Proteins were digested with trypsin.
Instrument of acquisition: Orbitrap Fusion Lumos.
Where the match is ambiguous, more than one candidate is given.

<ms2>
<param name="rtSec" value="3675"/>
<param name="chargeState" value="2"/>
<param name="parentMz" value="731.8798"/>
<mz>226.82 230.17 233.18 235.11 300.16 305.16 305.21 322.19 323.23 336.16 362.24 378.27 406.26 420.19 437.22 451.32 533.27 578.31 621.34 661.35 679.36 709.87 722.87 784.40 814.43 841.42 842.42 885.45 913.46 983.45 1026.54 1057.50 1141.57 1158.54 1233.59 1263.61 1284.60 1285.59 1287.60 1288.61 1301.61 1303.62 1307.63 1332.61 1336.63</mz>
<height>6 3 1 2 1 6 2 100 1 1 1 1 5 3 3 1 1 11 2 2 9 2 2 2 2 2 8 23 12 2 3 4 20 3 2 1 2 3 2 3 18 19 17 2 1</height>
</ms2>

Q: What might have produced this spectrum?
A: [TMTpro]-TGDTYAIDFR (prob. 99%)

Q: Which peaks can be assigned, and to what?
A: y2 at 322.19; y7 at 885.45; b8 at 1141.57; b6 at 913.46; b3 at 578.31; b4 at 679.36; b5 at 842.42; y2-NH3 at 305.16; b1 at 406.26; y9 at 1057.50; b7 at 1026.54; y3 at 437.22; y3-NH3 at 420.19; whole tag at 305.21; p-H2O^2+ at 722.87; a5 at 814.43; y6 at 784.40; y8-NH3 at 983.45; b4-H2O at 661.35; int YA at 235.11; y5 at 621.34; int TYA at 336.16; int AID at 300.16; a1 at 378.27; y4-NH3 at 533.27

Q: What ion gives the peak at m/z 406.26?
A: The ion b1 gives the peak at m/z 406.26; it corresponds to the first residue (T), charge 1+.

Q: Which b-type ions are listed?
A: b1, b3, b4, b5, b6, b7 and b8.

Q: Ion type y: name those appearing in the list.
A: y2, y3, y5, y6, y7 and y9.